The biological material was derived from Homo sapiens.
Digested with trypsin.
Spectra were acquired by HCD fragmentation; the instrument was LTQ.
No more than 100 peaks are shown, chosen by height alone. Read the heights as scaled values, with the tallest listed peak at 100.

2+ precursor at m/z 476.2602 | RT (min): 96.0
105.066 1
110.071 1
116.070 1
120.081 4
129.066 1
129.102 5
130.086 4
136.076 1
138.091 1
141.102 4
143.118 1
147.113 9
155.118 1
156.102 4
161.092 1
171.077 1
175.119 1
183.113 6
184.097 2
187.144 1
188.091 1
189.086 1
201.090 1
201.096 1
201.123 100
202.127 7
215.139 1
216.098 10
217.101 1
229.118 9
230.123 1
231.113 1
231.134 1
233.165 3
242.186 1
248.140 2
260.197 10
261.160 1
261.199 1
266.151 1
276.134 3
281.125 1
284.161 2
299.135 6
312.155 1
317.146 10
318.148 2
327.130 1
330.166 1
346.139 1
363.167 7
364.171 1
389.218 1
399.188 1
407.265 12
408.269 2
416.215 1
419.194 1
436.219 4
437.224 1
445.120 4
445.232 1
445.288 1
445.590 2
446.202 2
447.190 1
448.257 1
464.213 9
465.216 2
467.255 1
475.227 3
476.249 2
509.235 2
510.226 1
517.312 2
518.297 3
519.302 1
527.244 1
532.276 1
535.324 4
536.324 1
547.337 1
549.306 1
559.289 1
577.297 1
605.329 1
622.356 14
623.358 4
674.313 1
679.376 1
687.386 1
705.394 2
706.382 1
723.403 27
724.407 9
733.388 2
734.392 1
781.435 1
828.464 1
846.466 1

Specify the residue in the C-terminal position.
The residue is lysine (K).

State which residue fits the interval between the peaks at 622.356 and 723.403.
The gap amounts to 101.047; the matching residue is threonine (T) at residue mass 101.048.

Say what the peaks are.
- 120.081: F immonium
- 129.102: y(1)-H2O+
- 130.086: y(1)-NH3+
- 147.113: y(1)+
- 161.092: TS-CO internal
- 171.077: TS-H2O internal
- 187.144: LT-CO internal
- 189.086: TS internal
- 201.123: a(2)+
- 202.127: a(2)+ iso1
- 215.139: LT internal
- 216.098: SQ internal
- 217.101: SQ internal iso1
- 229.118: b(2)+
- 230.123: b(2)+ iso1
- 233.165: FL-CO internal
- 242.186: y(2)-H2O+
- 248.140: QF-CO internal
- 260.197: y(2)+
- 261.160: FL internal
- 261.199: y(2)+ iso1
- 276.134: QF internal
- 299.135: TSQ-H2O internal
- 312.155: b(3)-H2O+
- 317.146: TSQ internal
- 318.148: TSQ internal iso1
- 330.166: b(3)+
- 363.167: SQF internal
- 364.171: SQF internal iso1
- 389.218: QFL internal
- 399.188: b(4)-H2O+
- 407.265: y(3)+
- 408.269: y(3)+ iso1
- 464.213: TSQF internal
- 465.216: TSQF internal iso1
- 467.255: prec-H2O++
- 476.249: SQFL internal
- 517.312: y(4)-H2O+
- 518.297: y(4)-NH3+
- 519.302: y(4)-NH3+ iso1
- 527.244: b(5)-H2O+
- 535.324: y(4)+
- 536.324: y(4)+ iso1
- 605.329: y(5)-NH3+
- 622.356: y(5)+
- 623.358: y(5)+ iso1
- 674.313: b(6)-H2O+
- 705.394: y(6)-H2O+
- 706.382: y(6)-NH3+
- 723.403: y(6)+
- 724.407: y(6)+ iso1

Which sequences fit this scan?
DLTSQFLK
Assignment confidence: 0.99

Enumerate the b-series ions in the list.
b2 and b3.

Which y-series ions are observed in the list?
y1, y2, y3, y4, y5 and y6.